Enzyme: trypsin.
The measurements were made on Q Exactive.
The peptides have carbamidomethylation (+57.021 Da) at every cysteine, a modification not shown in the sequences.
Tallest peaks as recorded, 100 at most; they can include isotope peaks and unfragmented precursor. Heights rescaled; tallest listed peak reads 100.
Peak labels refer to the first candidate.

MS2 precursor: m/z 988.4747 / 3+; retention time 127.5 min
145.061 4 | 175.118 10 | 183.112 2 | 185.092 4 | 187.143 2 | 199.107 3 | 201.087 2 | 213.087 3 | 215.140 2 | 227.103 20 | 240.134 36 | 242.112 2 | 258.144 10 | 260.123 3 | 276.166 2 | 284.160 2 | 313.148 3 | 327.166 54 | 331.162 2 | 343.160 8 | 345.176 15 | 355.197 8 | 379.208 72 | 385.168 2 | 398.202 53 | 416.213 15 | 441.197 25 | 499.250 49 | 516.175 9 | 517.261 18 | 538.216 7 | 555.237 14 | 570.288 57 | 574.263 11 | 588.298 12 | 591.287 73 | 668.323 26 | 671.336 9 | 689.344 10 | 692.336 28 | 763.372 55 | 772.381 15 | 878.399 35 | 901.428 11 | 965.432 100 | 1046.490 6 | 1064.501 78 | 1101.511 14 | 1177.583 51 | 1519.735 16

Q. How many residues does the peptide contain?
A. Number of residues: 28.

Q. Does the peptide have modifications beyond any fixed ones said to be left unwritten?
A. Yes. To report: carbamylation on the N-terminus.

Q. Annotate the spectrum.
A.
- y(1) +R, 175.118
- y(3) +GF, 379.208
- y(5) +PD, 591.287
- y(6) +T, 692.336
- y(7) +A, 763.372
- y(8) +D, 878.399
- y(9) +S, 965.432
- y(10) +V, 1064.501
- y(11) +L, 1177.583
- y(14) +DNL, 1519.735
- b(1) +[Carbamyl]-T, 145.061
- b(2) +I, 258.144
- b(3) +S, 345.176
- b(4) +A, 416.213
- b(5) +T, 517.261
- b(6) +A, 588.298
- b(7) +T, 689.344
- y(5)-NH3, 574.263
- y(10)-H2O, 1046.490
- b(2)-H2O, 240.134
- b(3)-H2O, 327.166
- b(4)-H2O, 398.202
- b(5)-H2O, 499.250
- b(6)-H2O, 570.288
- b(7)-H2O, 671.336
- b(8)-H2O, 772.381
- b(9)-H2O, 901.428
- b(11)-H2O, 1101.511
- internal PD-CO, 185.092
- internal TP, 199.107
- internal EA, 201.087
- internal PD, 213.087
- internal EP, 227.103
- internal SAT-H2O, 242.112
- internal SAT, 260.123
- internal SATA, 331.162
- internal DNL, 343.160
- internal DATP, 385.168
- internal PEVD, 441.197
- internal PEVDN, 555.237
- internal PEVDNL, 668.323

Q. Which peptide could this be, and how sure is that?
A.
#1 [Carbamyl]-TISATATTEAEPEVDNLLVSDATPDGFR 0.90

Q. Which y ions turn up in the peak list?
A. y1, y3, y5, y6, y7, y8, y9, y10, y11 and y14.